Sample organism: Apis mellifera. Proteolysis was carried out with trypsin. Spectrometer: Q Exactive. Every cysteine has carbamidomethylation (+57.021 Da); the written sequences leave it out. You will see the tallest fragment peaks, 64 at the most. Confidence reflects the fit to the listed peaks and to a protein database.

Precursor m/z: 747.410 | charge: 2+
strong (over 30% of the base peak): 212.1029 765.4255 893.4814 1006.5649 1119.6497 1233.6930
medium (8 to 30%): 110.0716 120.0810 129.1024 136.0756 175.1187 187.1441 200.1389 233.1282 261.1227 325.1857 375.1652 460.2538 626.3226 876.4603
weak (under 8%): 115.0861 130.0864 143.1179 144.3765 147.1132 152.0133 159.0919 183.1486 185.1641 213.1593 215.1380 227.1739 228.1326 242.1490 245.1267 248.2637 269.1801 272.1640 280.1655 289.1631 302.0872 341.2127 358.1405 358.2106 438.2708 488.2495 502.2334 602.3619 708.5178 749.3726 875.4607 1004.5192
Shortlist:
* YPNIIQYNIISR | 0.99
Modified residues: none; Intensity explained: 80%; Taxon: Apis mellifera
Peaks accounted for: 1006.5649 is y8+, 893.4814 is y7+, 212.1029 is internal PN, 765.4255 is y6+, 1233.6930 is y10+, 1119.6497 is y9+, 136.0756 is immonium Y, 325.1857 is internal PNI, 375.1652 is b3+, 175.1187 is y1+, 460.2538 is a4+, 876.4603 is y7-NH3+, 200.1389 is internal NI-CO, 261.1227 is b2+, 233.1282 is a2+, 228.1326 is internal NI, 602.3619 is y5+, 488.2495 is b4+, 438.2708 is internal PNII, 358.1405 is b3-NH3+, 242.1490 is internal IQ, 358.2106 is y3-NH3+, 245.1267 is y2-NH3+, 227.1739 is internal II